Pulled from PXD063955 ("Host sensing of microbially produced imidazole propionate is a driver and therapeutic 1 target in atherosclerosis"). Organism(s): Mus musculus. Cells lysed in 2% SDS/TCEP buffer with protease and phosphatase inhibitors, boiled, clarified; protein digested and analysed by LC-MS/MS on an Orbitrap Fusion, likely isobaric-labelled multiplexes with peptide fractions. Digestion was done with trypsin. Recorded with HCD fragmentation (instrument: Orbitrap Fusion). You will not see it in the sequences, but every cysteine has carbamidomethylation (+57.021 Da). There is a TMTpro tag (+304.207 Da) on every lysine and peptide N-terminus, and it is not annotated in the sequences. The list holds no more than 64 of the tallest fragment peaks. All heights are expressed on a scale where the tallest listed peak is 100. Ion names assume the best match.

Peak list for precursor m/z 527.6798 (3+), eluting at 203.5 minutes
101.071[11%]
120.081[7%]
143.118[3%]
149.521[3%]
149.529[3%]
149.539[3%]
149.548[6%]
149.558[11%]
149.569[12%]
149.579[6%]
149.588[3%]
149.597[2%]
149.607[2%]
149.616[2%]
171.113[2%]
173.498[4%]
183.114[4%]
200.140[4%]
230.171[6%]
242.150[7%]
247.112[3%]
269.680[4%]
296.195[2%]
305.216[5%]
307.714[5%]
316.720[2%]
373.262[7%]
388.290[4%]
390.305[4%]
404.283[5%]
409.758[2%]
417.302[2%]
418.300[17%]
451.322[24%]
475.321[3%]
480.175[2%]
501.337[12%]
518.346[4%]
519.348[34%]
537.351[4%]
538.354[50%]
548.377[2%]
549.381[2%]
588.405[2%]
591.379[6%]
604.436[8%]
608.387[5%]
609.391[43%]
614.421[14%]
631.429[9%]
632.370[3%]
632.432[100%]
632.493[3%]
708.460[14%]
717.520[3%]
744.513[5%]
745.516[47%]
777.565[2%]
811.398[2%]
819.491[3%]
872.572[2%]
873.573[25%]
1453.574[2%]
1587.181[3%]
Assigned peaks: y1 +K (451.322), y2 +S (538.354), y2^2 (269.680), y3 +A (609.391), y4 +V (708.460), b1 +L (418.300), b2 +T (519.348), b3 +L (632.432), b4 +L (745.516), b5 +Q (873.573), y3-18 (591.379), y3-18^2 (296.195), y5-17 (819.491), y5-18^2 (409.758), b2-18 (501.337), b3-18 (614.421), a1 (390.305), a3 (604.436), a4 (717.520), internal-VA-28 (143.118), internal-VA (171.113), internal-LQ (242.150), imm(Q) (101.071), tag ion (305.216)
Proposed sequence: LTLLQVASK, probability 0.99
Calculated mass: 1580.0158 Da
Intensity explained: 74%
Cleavages seen: 8 of 8
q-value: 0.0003